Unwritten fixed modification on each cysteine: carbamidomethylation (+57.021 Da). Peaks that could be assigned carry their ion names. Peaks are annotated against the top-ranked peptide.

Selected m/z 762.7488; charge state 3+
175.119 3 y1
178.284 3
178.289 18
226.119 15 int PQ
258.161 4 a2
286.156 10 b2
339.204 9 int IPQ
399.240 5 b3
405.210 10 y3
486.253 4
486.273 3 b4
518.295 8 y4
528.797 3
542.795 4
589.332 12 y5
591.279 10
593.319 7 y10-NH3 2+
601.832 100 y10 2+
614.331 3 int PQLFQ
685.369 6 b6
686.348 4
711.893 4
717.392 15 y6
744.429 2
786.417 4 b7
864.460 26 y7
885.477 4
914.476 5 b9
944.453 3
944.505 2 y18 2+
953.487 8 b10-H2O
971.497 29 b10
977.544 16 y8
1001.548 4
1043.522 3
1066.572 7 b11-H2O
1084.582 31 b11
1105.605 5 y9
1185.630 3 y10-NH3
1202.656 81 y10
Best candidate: VWLSAQTGAGIPQLFQALTER (almost certain, 99%)
Calculated mass: 2285.2168 Da; Error: +3.4 ppm; Share of listed intensity explained: 87%; Bond coverage: 16 of 20; Source protein: GTPase HflX (hflX, P25519); Protein's organism: Escherichia coli; Order not fixed by the main ion series: V1-W2, A5-Q6, G8-A9, T19-E20

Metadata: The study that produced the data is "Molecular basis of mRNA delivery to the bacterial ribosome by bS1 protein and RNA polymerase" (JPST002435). Origin (species): Escherichia coli. Conditions of this sample: fraction: peptide SEC fraction 8. The peptides result from digestion with trypsin. Mass spectrometer Orbitrap Fusion Lumos, fragmentation HCD.